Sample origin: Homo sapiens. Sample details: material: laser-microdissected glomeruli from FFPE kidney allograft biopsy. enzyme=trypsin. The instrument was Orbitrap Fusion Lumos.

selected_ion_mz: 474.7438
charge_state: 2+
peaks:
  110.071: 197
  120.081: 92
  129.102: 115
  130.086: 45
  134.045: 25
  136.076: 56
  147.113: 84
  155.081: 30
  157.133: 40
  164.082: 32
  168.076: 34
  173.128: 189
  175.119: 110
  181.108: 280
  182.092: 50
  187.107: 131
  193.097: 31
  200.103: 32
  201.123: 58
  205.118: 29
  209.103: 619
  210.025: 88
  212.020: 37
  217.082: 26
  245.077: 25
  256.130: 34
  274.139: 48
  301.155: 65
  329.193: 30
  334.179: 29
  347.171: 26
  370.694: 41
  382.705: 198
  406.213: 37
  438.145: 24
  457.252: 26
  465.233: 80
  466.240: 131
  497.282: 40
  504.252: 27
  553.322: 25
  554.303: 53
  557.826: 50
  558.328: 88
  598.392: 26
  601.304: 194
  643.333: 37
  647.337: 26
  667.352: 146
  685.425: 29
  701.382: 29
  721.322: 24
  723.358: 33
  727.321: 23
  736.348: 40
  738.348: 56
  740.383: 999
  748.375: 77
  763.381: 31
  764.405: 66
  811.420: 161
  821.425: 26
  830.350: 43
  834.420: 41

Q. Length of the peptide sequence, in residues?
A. 8 residues long.

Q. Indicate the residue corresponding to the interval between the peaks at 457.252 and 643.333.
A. The observed gap, 186.081, agrees with the residue mass of tryptophan (W), 186.079.

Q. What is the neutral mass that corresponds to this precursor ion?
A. M = (m/z − 1.00728) × 2 = 947.473 Da.

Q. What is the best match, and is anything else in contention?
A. HAPWQGPR (almost certain)

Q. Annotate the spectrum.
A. 110.071 (imm(H)); 155.081 (int. GP); 175.119 (y1); 181.108 (a2); 209.103 (b2); 329.193 (y3); 370.694 (y6 2+); 406.213 (y7 2+); 457.252 (y4); 643.333 (y5); 723.358 (y6-NH3); 740.383 (y6); 811.420 (y7)

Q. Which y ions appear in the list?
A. y1, y3, y4, y5, y6 and y7.

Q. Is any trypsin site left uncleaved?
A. Count: 0.